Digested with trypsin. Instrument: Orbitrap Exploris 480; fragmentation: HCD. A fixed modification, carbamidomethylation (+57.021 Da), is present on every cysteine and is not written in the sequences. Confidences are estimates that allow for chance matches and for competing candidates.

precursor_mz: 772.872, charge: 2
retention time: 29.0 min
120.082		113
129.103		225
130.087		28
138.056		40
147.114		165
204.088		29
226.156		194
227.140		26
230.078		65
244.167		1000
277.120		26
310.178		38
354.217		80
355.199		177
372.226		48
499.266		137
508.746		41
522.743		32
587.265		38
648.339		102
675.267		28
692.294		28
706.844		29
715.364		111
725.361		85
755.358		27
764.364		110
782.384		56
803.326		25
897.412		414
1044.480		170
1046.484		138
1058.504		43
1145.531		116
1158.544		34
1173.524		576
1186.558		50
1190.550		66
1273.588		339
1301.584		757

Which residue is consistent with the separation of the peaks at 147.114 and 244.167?
The interval measures 97.053 and matches proline (P), residue mass 97.053.

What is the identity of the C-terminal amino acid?
That is lysine (K).

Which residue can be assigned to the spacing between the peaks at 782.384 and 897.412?
The peaks are 115.028 apart, matching aspartate (D) with residue mass 115.027.

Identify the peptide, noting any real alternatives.
1. DNLRPEGDFEQPK (99%)

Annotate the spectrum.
{"147.114": "y1", "244.167": "y2", "372.226": "y3", "648.339": "y5", "1046.484": "y9", "715.364": "y12^2", "230.078": "b2", "499.266": "b4", "725.361": "b6", "782.384": "b7", "897.412": "b8", "1044.480": "b9", "522.743": "b9^2", "1173.524": "b10", "587.265": "b10^2", "1301.584": "b11", "129.103": "y1-H2O", "130.087": "y1-NH3", "226.156": "y2-H2O", "227.140": "y2-NH3", "354.217": "y3-H2O", "355.199": "y3-NH3", "706.844": "y12-NH3^2", "1145.531": "a10", "1273.588": "a11", "764.364": "precursor-NH3^2", "277.120": "FE internal", "675.267": "PEGDFE internal", "120.082": "immonium F"}

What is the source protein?
Titin isoform X1 (LOC113495447, A0A7E5VNR1), residues 1228 to 1240.